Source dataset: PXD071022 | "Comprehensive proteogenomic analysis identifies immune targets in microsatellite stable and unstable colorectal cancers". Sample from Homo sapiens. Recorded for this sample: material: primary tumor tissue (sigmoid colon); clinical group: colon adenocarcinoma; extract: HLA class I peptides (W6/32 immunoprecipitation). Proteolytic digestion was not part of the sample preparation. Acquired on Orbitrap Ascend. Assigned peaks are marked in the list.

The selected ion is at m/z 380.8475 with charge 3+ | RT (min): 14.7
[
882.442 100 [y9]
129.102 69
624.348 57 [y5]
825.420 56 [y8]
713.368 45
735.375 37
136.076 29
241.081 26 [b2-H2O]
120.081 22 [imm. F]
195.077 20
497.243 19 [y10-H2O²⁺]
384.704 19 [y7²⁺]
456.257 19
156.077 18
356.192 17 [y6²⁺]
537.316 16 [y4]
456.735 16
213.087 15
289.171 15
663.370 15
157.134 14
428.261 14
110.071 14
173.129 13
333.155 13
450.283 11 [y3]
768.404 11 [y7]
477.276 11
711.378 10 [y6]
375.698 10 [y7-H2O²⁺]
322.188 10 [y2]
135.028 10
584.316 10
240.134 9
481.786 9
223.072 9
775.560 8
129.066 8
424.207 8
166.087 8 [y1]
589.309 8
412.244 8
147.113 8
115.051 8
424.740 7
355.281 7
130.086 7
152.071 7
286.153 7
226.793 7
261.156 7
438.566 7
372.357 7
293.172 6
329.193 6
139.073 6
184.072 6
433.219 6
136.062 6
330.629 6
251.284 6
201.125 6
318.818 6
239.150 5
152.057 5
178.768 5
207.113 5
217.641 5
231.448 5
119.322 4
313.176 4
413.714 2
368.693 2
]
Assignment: EEGGGSSSKRF, probability 99%
Modified residues: none
Formula: C46H73N15O19
Theoretical neutral mass: 1139.5207 Da
Precursor error: -0.0 ppm
Bond coverage: 9 of 10
Protein match: Tyrosine-protein kinase ABL1 (ABL1, P00519)
Residues: 703-713
Taxon: Homo sapiens
Observed mass: 1139.521 Da